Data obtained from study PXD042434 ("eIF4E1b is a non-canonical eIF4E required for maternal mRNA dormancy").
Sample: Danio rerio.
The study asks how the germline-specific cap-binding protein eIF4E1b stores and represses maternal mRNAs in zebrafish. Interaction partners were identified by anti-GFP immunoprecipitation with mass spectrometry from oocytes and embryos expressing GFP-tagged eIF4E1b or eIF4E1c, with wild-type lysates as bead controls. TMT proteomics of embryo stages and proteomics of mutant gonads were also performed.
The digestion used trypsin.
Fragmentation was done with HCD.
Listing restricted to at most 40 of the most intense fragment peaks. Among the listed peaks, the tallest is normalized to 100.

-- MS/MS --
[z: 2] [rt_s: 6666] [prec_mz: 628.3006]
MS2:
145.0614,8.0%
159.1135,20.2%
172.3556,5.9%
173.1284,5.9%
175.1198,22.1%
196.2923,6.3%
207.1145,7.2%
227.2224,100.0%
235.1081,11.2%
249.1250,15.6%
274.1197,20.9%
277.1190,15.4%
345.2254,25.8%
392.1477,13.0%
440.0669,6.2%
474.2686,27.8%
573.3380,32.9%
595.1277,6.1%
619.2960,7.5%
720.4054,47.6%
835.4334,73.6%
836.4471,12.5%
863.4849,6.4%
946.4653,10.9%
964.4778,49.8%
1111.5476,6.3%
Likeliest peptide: GSFEDFVEGLR [0.99]
Modifications: none; Elemental formula: C56H82N14O19; Precursor error: -1.1 ppm; Intensity explained: 70%; Bond coverage: 8 of 10; Measured neutral mass: 1254.587 Da; Cleavage: one end was not made by the enzyme
Peak labels: b2 at 145.0614 | y1 at 175.1198 | SF-CO internal at 207.1145 | SF internal at 235.1081 | FE-CO internal at 249.1250 | b3-H2O at 274.1197 | FE internal at 277.1190 | y3 at 345.2254 | FED internal at 392.1477 | y4 at 474.2686 | y5 at 573.3380 | parent-H2O 2+ at 619.2960 | y6 at 720.4054 | y7 at 835.4334 | y8-H2O at 946.4653 | y8 at 964.4778 | y9 at 1111.5476